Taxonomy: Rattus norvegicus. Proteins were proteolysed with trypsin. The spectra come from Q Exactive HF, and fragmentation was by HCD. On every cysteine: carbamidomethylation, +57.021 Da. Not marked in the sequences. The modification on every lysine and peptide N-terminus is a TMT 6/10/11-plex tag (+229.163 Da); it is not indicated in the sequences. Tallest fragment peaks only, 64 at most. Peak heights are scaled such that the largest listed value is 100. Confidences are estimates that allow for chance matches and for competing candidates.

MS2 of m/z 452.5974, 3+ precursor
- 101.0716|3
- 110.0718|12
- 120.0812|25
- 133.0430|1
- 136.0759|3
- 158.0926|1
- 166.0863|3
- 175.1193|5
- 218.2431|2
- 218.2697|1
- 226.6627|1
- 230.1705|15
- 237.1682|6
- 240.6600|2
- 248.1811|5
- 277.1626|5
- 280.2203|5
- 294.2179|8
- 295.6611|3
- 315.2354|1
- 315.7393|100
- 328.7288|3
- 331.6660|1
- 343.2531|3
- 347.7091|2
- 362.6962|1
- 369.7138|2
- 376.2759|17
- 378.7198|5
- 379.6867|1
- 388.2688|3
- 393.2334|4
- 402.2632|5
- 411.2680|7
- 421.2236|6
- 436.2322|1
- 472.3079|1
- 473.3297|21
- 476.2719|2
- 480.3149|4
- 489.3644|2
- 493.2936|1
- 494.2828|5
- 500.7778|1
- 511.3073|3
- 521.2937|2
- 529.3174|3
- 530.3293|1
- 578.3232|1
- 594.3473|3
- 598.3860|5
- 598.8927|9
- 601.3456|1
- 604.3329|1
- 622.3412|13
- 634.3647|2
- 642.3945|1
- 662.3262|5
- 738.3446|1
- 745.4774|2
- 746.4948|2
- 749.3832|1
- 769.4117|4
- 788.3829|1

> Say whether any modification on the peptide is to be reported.
No modification to report.

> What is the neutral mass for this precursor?
Using (m/z − 1.00728) × 3, the mass is 1354.770 Da.

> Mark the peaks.
| m/z | ion |
|---|---|
| 376.2759 | y(1) |
| 473.3297 | y(2) |
| 237.1682 | y(2)(2+) |
| 393.2334 | b(1) |
| 494.2828 | b(2) |
| 622.3412 | b(3) |
| 769.4117 | b(4) |
| 476.2719 | b(2)-H2O |
| 604.3329 | b(3)-H2O |
| 594.3473 | a(3) |
| 101.0716 | imm Q |
| 120.0812 | imm F |
| 136.0759 | imm Y |
| 230.1705 | tag ion |

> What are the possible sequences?
YTQFNPK (prob. 99%)

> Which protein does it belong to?
Bifunctional UDP-N-acetylglucosamine 2-epimerase/N-acetylmannosamine kinase (Gne, O35826), residues 434 to 440.